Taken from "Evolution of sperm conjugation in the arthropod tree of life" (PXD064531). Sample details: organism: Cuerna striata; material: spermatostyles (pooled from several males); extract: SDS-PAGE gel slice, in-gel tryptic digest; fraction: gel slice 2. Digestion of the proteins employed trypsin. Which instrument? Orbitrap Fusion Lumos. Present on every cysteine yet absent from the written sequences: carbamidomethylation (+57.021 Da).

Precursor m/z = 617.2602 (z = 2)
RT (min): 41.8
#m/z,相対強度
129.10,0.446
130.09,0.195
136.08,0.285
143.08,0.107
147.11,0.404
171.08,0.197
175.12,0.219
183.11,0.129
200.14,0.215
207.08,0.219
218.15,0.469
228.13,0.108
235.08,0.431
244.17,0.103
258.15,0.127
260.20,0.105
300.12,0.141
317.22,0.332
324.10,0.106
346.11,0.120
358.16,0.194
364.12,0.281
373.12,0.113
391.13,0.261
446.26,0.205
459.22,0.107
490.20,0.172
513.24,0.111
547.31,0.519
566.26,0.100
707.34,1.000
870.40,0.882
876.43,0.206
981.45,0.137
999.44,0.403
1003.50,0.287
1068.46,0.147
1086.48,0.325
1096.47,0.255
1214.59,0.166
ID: M(+15.99)SEYCTEVAK
Reliability: very high
Could also be: nothing close
Theoretical neutral mass: 1232.5053 Da | Precursor mass error: +0.4 ppm | Intensity explained: 76% | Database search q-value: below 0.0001 | Neutral mass: 1232.506 Da | Residues whose order the peaks leave open: none
Assigned peaks: 129.10 = y1-H2O, 130.09 = y1-NH3, 136.08 = immonium Y, 147.11 = y1, 171.08 = b2-CH4SO, 200.14 = y2-H2O, 207.08 = a2, 218.15 = y2, 235.08 = b2, 300.12 = b3-CH4SO, 317.22 = y3, 324.10 = YC internal, 346.11 = b3-H2O, 364.12 = b3, 391.13 = CTE internal, 446.26 = y4, 490.20 = CTEV internal, 547.31 = y5, 707.34 = y6, 870.40 = y7, 981.45 = y8-H2O, 999.44 = y8, 1068.46 = y9-H2O, 1086.48 = y9